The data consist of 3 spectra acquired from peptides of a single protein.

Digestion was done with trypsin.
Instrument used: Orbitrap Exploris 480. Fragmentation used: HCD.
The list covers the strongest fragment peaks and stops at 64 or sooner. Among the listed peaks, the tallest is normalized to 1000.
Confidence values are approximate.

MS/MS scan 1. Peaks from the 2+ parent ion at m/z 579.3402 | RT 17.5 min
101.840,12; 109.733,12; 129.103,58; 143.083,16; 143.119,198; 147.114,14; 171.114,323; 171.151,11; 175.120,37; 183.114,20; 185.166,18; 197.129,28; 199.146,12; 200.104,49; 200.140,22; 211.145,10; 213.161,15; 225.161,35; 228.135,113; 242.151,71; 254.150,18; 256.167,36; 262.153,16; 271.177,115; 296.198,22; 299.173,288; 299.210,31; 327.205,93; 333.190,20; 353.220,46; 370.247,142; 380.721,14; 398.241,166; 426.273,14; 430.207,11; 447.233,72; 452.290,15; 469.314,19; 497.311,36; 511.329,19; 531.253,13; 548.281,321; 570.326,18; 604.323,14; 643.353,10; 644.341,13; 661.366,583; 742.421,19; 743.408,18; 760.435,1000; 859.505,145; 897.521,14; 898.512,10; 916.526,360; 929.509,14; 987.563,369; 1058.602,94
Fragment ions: 175.120 = y(1) +R, 262.153 = y(2) +S, 333.190 = y(3) +A, 447.233 = y(4) +N, 548.281 = y(5) +T, 661.366 = y(6) +I, 760.435 = y(7) +V, 380.721 = y(7) 2+, 859.505 = y(8) +V, 916.526 = y(9) +G, 987.563 = y(10) +A, 1058.602 = y(11) +A, 171.114 = b(2) +VA, 242.151 = b(3) +A, 299.173 = b(4) +G, 398.241 = b(5) +V, 497.311 = b(6) +V, 430.207 = y(4)-NH3, 531.253 = y(5)-NH3, 643.353 = y(6)-H2O, 644.341 = y(6)-NH3, 742.421 = y(7)-H2O, 743.408 = y(7)-NH3, 898.512 = y(9)-H2O, 143.119 = a(2), 271.177 = a(4), 370.247 = a(5), 469.314 = a(6), 143.083 = int(AA), 171.151 = int(VV-CO), 185.166 = int(VI-CO), 199.146 = int(VV), 200.104 = int(AAG), 213.161 = int(VI), 228.135 = int(AGV), 256.167 = int(GVV), 327.205 = int(AGVV)
Shortlist: {"VAAGVVITNASR": "almost certain"}

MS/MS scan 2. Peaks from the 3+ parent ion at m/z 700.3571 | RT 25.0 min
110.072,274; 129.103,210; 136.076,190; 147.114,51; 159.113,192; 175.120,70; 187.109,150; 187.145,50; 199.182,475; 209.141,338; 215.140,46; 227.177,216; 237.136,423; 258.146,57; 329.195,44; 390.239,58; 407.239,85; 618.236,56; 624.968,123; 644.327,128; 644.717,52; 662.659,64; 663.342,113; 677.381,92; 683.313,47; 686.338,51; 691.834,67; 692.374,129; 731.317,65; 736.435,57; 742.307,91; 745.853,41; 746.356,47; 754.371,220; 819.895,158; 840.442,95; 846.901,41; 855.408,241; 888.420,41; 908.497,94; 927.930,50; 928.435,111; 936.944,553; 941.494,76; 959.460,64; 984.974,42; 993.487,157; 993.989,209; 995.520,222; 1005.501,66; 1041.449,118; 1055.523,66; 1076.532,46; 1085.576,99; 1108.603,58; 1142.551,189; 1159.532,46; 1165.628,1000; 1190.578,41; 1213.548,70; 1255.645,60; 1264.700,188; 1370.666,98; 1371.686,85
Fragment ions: 147.114 = y(1) +K, 677.381 = y(5), 840.442 = y(6) +Y, 941.494 = y(7) +T, 1055.523 = y(8) +N, 1142.551 = y(9) +S, 1255.645 = y(10) +L, 1370.666 = y(11) +D, 754.371 = y(12) 2+ +H, 819.895 = y(13) 2+ +M, 855.408 = y(14) 2+ +A, 936.944 = y(15) 2+ +Y, 624.968 = y(15) 3+, 993.487 = y(16) 2+ +L, 662.659 = y(16) 3+, 227.177 = b(2) +IL, 390.239 = b(3) +Y, 846.901 = b(14) 2+, 129.103 = y(1)-H2O, 745.853 = y(12)-NH3 2+, 927.930 = y(15)-H2O 2+, 928.435 = y(15)-NH3 2+, 984.974 = y(16)-NH3 2+, 199.182 = a(2), 110.072 = immonium H, 136.076 = immonium Y, 746.356 = y(12)-NH3 2+ isotope, 993.989 = y(16) 2+ isotope
Shortlist: {"ILYAMHDLSNTYNRPYK": "almost certain"}

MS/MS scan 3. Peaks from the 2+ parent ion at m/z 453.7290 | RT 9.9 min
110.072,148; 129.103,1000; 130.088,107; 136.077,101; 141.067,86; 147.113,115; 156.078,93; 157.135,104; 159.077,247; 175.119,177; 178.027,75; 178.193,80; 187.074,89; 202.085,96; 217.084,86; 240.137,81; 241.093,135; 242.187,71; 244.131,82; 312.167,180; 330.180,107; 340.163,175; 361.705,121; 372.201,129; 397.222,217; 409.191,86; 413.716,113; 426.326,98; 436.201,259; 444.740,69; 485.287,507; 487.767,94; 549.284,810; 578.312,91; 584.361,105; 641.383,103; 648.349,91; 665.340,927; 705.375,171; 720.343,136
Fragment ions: 175.119 = y(1) +R, 436.201 = y(3) +NM(ox), 549.284 = y(4) +I, 648.349 = y(5) +V, 705.375 = y(6) +G, 202.085 = b(3) +GGS, 372.201 = y(3)-CH4SO, 485.287 = y(4)-CH4SO, 241.093 = b(4)-H2O, 340.163 = b(5)-H2O, 244.131 = int(SGV)
Shortlist: {"GGSGVINM(ox)R": "almost certain"}

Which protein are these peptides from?
DNA gyrase subunit A (gyrA, A0A4P6HF42, Solidesulfovibrio carbinolicus).

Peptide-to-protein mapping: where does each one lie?
ILYAMHDLSNTYNRPYK (42-58), VAAGVVITNASR (691-702), GGSGVINMR (728-736).

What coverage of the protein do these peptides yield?
Coverage 5% (38/813 residues).